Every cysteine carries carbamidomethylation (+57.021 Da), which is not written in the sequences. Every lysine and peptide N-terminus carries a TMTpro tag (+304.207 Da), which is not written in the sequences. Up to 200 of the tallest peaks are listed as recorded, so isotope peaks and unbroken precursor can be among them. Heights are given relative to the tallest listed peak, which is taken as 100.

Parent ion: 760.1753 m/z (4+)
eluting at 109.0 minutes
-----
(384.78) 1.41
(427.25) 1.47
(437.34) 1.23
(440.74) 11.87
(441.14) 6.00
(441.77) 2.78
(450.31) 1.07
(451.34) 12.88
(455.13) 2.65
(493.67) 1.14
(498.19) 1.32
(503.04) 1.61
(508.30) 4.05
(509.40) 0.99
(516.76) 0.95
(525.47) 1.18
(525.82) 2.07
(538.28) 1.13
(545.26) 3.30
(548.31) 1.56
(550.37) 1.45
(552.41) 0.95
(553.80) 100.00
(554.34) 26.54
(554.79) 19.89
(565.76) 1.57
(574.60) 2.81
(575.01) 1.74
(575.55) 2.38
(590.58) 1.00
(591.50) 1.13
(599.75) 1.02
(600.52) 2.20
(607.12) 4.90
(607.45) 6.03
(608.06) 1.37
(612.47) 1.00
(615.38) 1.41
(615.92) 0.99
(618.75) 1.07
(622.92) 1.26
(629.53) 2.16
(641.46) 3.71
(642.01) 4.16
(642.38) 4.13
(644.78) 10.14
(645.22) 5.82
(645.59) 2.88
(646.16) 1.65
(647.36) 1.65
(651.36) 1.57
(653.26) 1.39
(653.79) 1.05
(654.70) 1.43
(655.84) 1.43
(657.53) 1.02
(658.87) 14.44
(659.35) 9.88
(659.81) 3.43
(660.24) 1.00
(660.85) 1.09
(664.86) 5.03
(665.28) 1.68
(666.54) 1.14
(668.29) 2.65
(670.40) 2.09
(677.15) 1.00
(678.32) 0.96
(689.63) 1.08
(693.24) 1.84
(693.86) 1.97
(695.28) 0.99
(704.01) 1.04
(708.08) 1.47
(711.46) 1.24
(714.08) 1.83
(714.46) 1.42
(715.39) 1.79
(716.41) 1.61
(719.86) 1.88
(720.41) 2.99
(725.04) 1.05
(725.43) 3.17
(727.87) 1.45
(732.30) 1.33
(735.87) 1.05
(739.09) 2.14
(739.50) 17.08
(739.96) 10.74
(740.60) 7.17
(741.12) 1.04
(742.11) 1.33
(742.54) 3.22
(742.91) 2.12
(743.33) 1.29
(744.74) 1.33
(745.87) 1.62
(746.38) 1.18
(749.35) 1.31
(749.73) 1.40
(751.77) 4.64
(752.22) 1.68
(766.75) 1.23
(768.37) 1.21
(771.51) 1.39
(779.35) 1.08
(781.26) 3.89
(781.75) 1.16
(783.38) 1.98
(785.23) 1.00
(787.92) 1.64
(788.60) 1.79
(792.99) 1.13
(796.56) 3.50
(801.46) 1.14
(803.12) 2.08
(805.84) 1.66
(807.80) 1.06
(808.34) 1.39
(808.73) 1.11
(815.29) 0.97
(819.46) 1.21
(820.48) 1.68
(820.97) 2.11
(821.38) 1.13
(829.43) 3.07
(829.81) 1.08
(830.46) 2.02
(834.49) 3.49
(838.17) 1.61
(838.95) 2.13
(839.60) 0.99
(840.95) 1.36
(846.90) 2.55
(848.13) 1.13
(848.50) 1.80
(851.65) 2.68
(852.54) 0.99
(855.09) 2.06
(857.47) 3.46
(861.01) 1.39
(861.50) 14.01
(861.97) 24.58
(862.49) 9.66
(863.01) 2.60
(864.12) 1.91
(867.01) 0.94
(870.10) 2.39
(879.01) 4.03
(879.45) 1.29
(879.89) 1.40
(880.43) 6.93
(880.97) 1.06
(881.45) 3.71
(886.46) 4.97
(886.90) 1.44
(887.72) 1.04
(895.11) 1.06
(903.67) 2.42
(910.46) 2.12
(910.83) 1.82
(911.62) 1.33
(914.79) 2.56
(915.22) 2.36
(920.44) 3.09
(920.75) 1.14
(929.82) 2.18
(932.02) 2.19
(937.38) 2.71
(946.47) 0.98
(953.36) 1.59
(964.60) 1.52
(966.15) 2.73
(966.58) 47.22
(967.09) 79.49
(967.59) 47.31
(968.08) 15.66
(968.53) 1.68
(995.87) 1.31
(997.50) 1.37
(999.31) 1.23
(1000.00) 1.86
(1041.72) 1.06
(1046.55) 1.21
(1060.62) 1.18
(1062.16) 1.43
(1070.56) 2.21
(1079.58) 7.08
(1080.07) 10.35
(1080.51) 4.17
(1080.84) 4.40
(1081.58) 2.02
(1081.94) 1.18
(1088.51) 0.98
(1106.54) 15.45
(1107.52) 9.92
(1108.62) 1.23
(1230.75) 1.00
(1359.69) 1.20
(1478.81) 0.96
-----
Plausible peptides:
* AVVHGILMGVPVPFPIPEPDGCK (0.99)
Chemical formula: C128[13C]14H227N29[15N]4O35S2
Monoisotopic mass: 3036.6790 Da
Explained intensity: 32%
Bond coverage: 7 of 22
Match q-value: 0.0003
Source protein: NPC intracellular cholesterol transporter 2 (NPC2, P61916)
Position in protein: 72-94
Species: Homo sapiens
Ion assignments: 440.74 = y_5^2 | 451.34 = y_1 | 553.80 = y_7^2 | 658.87 = y_9^2 | 668.29 = y_3 | 739.50 = b_12^2 | 861.97 = b_14^2 | 879.01 = y_13^2 | 880.43 = y_5 | 966.58 = b_16^2 | 1080.07 = b_18^2 | 1106.54 = y_7 | 1107.52 = y_7 M+1

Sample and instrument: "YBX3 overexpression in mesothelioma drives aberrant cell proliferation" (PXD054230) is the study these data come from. The sample was obtained from Homo sapiens. Sample details: material: cultured cells; mixed conditions: mesothelioma patient-derived cell lines 7T, 8T, 13T and healthy primary control cells. Protease: trypsin. The spectra come from Orbitrap Fusion Lumos, and fragmentation was by CID. The fragment scans are low resolution (about ±0.5 m/z).